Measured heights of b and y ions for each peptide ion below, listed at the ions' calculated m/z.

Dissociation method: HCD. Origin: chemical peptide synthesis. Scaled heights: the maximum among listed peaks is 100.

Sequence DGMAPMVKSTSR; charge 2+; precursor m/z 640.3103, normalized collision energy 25
173.0557 1 b2
175.1190 3 y1
304.0962 61 b3
375.1333 27 b4
404.7209 2 y7++
450.2307 12 y4
453.2473 100 y8++
472.1860 2 b5
488.7658 43 y9++
554.2861 8 y10++
578.3256 15 y5
582.7968 44 y11++
603.2265 2 b6
677.3940 9 y6
702.2949 6 b7
808.4346 7 y7
905.4873 98 y8
976.5244 14 y9
1105.5016 1 b11

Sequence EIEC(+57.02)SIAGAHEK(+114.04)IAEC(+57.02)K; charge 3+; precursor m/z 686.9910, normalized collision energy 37
147.1128 32 y1
243.1339 27 b2
307.1435 100 y2
372.1765 8 b3
436.1860 20 y3
507.2232 44 y4
564.7770 29 y8++
600.2955 10 y9++
620.3073 21 y5
628.8062 26 y10++
664.3248 66 y11++
720.8668 20 y12++
764.3828 24 y13++
844.3982 13 y14++
862.4451 31 y6
991.4877 23 y7
1128.5466 25 y8
1197.5205 7 b11
1199.5837 10 y9
1256.6052 20 y10
1327.6423 18 y11

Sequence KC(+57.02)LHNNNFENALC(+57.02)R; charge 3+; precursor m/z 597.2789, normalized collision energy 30
175.1190 30 y1
327.1630 8 b5++
335.1496 19 y2
384.1845 19 b6++
402.2169 6 b3
441.2060 44 b7++
448.2337 31 y3
514.7402 32 b8++
519.2708 38 y4
539.2759 16 b4
579.2615 25 b9++
633.3137 100 y5
636.2830 13 b10++
653.3188 10 b5
671.8015 12 b11++
694.8098 10 y11++
762.3563 78 y6
881.4047 13 b7
909.4247 27 y7
1023.4677 7 y8
1137.5106 6 y9

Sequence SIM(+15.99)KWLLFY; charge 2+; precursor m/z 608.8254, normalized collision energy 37
182.0812 100 y1
201.1234 35 b2
329.1496 86 y2
331.6702 3 b5++
348.1588 28 b3
388.2122 6 b6++
476.2537 16 b4
662.3331 31 b5
775.4171 48 b6
869.4920 5 y6
888.5012 21 b7
1016.5274 3 y7

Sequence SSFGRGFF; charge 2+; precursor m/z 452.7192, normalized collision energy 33
166.0863 24 y1
175.0713 21 b2
313.1547 3 y2
365.6872 6 y6++
526.2772 4 y4
535.2623 2 b5
583.2987 86 y5
592.2838 5 b6
730.3671 100 y6
739.3522 6 b7
817.3992 18 y7

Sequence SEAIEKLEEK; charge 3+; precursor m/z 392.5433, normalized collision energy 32
147.1128 50 y1
217.0819 94 b2
276.1554 53 y2
288.1190 18 b3
323.6921 7 y5++
388.2134 9 y6++
401.2031 1 b4
405.1980 28 y3
444.7555 28 y7++
480.2740 33 y8++
518.2820 68 y4
544.7953 1 y9++
646.3770 60 y5
775.4196 100 y6
888.5037 10 y7